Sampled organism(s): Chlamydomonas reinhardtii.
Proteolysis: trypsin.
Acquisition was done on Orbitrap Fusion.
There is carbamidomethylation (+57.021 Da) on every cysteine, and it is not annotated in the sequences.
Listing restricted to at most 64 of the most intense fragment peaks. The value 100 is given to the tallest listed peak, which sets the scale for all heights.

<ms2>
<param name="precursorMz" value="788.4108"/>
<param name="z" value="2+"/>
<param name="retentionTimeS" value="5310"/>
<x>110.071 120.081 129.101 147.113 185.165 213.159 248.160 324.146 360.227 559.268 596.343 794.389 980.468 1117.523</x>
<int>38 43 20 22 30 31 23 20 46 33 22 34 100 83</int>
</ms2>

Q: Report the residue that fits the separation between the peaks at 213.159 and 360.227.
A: Measured gap 147.068 versus residue mass 147.068: a match to phenylalanine (F).

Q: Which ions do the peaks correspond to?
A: 147.113 y1, 248.160 y2, 794.389 y8, 980.468 y9, 1117.523 y10, 559.268 y10^2, 213.159 b2, 360.227 b3, 129.101 y1-H2O, 185.165 a2, 324.146 int HW, 110.071 Imm-H, 120.081 Imm-F

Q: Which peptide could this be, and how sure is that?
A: LVFVHWASDTATTK
Estimated probability: 0.99
Not ruled out: n/a

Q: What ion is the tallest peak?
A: m/z 980.468 is due to y9, that is, the last 9 residues (WASDTATTK), charge 1+.

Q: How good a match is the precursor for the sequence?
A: The calculated m/z is 788.4119, so the error is -1.4 ppm.

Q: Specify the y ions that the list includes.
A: y1, y2, y8, y9 and y10.